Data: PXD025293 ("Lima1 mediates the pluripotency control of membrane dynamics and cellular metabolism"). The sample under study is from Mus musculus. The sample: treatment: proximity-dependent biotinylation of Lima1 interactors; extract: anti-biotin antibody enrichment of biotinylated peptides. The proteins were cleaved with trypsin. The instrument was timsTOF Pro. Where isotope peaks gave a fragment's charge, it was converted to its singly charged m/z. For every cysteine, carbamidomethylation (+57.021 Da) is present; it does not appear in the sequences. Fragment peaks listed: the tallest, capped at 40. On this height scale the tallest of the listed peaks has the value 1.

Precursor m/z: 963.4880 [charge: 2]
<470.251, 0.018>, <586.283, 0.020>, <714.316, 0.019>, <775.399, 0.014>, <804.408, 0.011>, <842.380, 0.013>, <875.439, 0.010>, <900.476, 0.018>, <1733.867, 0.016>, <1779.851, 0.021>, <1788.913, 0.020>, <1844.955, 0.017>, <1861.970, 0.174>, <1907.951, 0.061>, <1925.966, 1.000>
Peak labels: y3 (470.251) | b6 (714.316) | b7 (842.380) | y7 (900.476) | b15 (1779.851) | y15 (1788.913) | prec (1925.966)
Best hit: HGYNIEQALGM[Oxidation]LLWHK (prob. 0.90)
PTMs: oxidation on M11; Chemical formula: C88H132N24O23S; Mass error: -0.2 ppm; Taxon: Mus musculus; Order not shown by the fragments: G2-E6, A8-L9, G10-L13, W14-H15